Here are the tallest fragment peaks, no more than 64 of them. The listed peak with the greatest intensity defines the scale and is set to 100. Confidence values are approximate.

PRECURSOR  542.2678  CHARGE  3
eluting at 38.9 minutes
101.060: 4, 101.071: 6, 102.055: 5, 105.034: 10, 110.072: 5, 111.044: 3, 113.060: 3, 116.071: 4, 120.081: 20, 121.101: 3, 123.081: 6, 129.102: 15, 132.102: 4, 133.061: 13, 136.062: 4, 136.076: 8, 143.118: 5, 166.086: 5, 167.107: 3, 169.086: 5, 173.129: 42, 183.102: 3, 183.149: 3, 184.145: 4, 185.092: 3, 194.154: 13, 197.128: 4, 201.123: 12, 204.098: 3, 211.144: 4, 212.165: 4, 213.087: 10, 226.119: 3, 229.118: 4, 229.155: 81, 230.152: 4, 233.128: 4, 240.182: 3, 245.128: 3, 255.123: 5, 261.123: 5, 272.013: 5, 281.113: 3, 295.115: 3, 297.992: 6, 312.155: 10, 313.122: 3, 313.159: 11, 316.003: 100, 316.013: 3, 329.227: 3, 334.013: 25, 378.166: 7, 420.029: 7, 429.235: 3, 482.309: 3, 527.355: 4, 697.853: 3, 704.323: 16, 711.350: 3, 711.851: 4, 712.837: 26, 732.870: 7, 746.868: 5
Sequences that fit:
1. TVFDRDNNRVGFAN (0.60)
Labelled peaks:
- 173.129: a2
- 712.837: y12 2+
- 120.081: imm F
- 704.323: y12-NH3 2+
- 133.061: y1
- 201.123: b2
- 746.868: b13 2+
- 711.851: b12 2+ iso1
- 711.350: b12 2+
- 204.098: y2

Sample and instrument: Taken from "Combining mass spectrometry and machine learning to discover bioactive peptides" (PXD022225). Species of origin: Mus musculus. Sample details: material: brain; strain: C57BL/KS; genotype: Lepr db/+; health: lean control; time: age 15 weeks. The analysis was done without digesting the sample with a protease. Fragmented using HCD.